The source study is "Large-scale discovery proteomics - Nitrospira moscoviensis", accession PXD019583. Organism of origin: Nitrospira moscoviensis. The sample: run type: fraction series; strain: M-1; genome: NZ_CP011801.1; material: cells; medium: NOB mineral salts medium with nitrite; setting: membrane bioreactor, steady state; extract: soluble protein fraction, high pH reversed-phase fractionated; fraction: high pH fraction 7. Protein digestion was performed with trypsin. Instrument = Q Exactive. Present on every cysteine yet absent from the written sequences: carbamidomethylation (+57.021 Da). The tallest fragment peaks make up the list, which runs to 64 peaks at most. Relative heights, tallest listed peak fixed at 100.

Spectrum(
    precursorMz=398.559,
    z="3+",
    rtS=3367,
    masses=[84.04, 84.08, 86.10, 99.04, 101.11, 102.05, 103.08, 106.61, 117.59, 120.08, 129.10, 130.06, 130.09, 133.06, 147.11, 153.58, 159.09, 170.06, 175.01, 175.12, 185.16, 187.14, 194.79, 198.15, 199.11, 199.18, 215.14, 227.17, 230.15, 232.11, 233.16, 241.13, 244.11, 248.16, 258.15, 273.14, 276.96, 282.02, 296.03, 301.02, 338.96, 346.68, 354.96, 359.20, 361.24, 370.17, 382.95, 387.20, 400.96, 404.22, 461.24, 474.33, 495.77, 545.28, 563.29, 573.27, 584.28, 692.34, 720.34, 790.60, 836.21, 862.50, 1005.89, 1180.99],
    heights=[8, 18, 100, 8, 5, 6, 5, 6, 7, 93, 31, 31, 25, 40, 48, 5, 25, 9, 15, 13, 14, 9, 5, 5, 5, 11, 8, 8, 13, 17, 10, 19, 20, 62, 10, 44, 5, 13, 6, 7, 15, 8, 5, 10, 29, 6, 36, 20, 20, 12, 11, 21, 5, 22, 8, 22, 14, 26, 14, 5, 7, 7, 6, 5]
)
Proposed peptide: TREWFLLTK (0.99)
Modified residues: none; Chemical formula: C57H88N14O14; Bond coverage: 7 of 8; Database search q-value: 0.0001; From protein: Chlorite dismutase (cld2, A0A0K2GDB5); Location: 146-154; Order not shown by the fragments: T1-R2
Identified fragments: 84.04 imm E-H2O | 84.08 imm K-NH3 | 86.10 imm L/I | 101.11 imm K | 102.05 imm E | 120.08 imm F | 129.10 y1-H2O | 130.09 y1-NH3 | 147.11 y1 | 159.09 imm W | 187.14 int. LT-CO | 199.18 int. LL-CO | 215.14 int. LT | 227.17 int. LL | 230.15 y2-H2O | 241.13 b2-NH3 | 248.16 y2 | 258.15 b2 | 359.20 a3 | 361.24 y3 | 370.17 b3-NH3 | 387.20 b3 | 474.33 y4 | 545.28 a4 | 573.27 b4 | 692.34 a5 | 720.34 b5